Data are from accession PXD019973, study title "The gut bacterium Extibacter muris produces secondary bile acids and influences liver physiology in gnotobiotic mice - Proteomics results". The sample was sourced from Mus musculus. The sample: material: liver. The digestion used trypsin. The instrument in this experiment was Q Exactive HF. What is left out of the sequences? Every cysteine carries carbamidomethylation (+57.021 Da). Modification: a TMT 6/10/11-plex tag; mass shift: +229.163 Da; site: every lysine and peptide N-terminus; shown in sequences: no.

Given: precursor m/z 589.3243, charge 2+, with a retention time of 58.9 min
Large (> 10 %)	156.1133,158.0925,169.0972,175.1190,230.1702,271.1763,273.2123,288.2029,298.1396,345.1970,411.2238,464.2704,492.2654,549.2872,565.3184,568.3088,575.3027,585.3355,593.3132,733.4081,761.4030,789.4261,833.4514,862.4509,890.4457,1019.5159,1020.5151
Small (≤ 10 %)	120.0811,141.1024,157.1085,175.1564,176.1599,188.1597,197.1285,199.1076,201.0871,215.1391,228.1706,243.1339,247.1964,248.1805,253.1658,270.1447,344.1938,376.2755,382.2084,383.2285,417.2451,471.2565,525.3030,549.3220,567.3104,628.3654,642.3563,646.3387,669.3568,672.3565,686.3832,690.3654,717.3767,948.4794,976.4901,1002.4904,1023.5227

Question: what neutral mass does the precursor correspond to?
Applying (m/z − 1.00728) × 2 yields 1176.634 Da.

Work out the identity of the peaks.
y1 at 175.1190, y2 at 288.2029, y3 at 417.2451, y5 at 585.3355, y6 at 686.3832, y7 at 833.4514, b1 at 345.1970, b2 at 492.2654, b3 at 593.3132, b4 at 690.3654, b5 at 761.4030, b6 at 890.4457, y1-H2O at 157.1085, y1-NH3 at 158.0925, y2-NH3 at 271.1763, y4-NH3 at 471.2565, y5-NH3 at 568.3088, y6-NH3 at 669.3568, b3-H2O at 575.3027, b4-H2O at 672.3565, a2 at 464.2704, a3 at 565.3184, a5 at 733.4081, a6 at 862.4509, internal-PA-CO at 141.1024, internal-PA at 169.0972, internal-TP at 199.1076, internal-AE at 201.0871, internal-EL-CO at 215.1391, internal-EL at 243.1339, internal-TPA at 270.1447, internal-PAE at 298.1396, internal-PAEL at 411.2238, imm F at 120.0811, whole tag at 230.1702

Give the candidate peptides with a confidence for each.
DFTPAELR
Match confidence: very high

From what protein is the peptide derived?
Membrane-associated progesterone receptor component 1 (Pgrmc1, O55022), residues 72 to 79.